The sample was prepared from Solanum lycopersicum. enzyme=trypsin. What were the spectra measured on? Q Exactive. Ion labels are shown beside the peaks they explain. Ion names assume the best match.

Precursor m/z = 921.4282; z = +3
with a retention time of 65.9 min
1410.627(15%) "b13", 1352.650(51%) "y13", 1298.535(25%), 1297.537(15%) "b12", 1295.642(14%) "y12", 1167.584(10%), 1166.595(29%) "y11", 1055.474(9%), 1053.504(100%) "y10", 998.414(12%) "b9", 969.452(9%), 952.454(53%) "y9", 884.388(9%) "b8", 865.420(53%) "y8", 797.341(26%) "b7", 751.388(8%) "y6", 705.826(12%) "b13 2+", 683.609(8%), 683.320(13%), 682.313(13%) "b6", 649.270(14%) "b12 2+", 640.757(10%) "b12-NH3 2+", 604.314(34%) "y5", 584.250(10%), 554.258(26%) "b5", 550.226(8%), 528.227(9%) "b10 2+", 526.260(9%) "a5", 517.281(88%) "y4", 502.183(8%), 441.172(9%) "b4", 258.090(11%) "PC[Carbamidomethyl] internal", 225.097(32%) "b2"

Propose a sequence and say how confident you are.
SHSEIQDSNGQNIGEITSGGFSPC[Carbamidomethyl]LK
Reliability: 0.99